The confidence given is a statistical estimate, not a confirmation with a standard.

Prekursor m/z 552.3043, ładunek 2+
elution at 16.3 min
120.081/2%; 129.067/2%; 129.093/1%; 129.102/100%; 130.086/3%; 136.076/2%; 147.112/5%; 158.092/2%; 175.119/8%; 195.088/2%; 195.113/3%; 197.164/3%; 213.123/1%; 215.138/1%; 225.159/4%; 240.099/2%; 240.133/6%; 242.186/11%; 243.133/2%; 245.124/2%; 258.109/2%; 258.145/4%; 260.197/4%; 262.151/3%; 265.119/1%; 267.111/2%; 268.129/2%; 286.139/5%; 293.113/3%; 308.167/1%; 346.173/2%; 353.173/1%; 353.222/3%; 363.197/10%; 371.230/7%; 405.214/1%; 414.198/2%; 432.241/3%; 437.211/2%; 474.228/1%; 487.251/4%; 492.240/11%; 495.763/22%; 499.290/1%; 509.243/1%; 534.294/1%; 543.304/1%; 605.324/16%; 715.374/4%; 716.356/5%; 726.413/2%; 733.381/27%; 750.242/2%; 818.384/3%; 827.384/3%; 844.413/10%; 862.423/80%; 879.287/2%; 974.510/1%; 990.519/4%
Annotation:
175.119,y1 +R
262.151,y2 +S
363.197,y3 +T
492.240,y4 +E
605.324,y5 +L
733.381,y6 +Q
862.423,y7 +E
990.519,y8 +K
495.763,y8^2+
242.186,b2 +LK
371.230,b3 +E
499.290,b4 +Q
158.092,y1-NH3
245.124,y2-NH3
346.173,y3-NH3
474.228,y4-H2O
715.374,y6-H2O
716.356,y6-NH3
844.413,y7-H2O
487.251,y8-NH3^2+
225.159,b2-NH3
543.304,parent-H2O^2+
215.138,LE-CO internal
240.099,EQ-H2O internal
240.133,KE-H2O internal
243.133,LE internal
258.109,EQ internal
258.145,KE internal
Peptide matches: {"LKEQLETSR": 0.99}
Modified residues: none; Precursor mass error: -3.8 ppm; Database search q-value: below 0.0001; Protein: Afadin- and alpha-actinin-binding protein (Ssx2ip, Q8VC66); Protein positions: 141-149; Neutral mass: 1102.594 Da; Residues the ladder does not order: none

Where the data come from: The sample derives from Mus musculus. Experimental condition: material: male germ cells; time: round spermatids; fraction: fraction 1. The protease used was trypsin. Fragmentation was carried out by HCD, with Q Exactive HF as the instrument.